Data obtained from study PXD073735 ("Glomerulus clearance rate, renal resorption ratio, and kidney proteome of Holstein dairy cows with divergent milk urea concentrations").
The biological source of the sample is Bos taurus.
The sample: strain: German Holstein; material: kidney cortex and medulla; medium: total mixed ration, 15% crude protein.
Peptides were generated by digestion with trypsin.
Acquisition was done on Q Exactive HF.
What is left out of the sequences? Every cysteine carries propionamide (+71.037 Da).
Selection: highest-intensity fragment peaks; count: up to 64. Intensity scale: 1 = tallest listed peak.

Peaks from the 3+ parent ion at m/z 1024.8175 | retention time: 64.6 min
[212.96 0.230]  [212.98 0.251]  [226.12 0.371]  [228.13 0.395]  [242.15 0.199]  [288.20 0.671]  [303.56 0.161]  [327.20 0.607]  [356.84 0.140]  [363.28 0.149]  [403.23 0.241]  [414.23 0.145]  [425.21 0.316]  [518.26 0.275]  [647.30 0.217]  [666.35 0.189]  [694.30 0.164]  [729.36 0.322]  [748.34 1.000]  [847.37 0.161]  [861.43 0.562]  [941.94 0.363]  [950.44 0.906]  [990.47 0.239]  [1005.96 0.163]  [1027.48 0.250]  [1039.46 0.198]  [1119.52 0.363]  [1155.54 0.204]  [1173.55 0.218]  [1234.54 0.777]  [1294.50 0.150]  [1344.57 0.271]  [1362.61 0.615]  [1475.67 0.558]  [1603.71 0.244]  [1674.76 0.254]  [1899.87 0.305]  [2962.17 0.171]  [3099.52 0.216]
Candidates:
* NLVSWESQTQPQAQLQDEEITEDDLR, near certain
Formula: C129H202N36O51 | Theoretical neutral mass: 3071.4320 Da | Error: -0.4 ppm | Explained intensity: 83% | Backbone bonds with an ion: 17 of 25 | Protein match: Syntaxin-7 (STX7, Q3ZBT5) | Residues: 141-166 | Measured neutral mass: 3071.431 Da
Ion assignments: 226.12: internal QP, 228.13: b2+, 242.15: internal QL, 288.20: y2+, 327.20: b3+, 403.23: y3+, 414.23: b4+, 425.21: internal QPQA, 518.26: y4+, 647.30: y5+, 666.35: internal PQAQLQ, 729.36: b6+, 748.34: y6+, 861.43: y7+, 941.94: y16-NH3++, 950.44: y16++, 990.47: y8+, 1005.96: y17-NH3++, 1027.48: b9-H2O+, 1119.52: y9+, 1155.54: b10-H2O+, 1173.55: b10+, 1234.54: y10+, 1344.57: y11-H2O+, 1362.61: y11+, 1475.67: y12+, 1674.76: y14+, 1899.87: y16+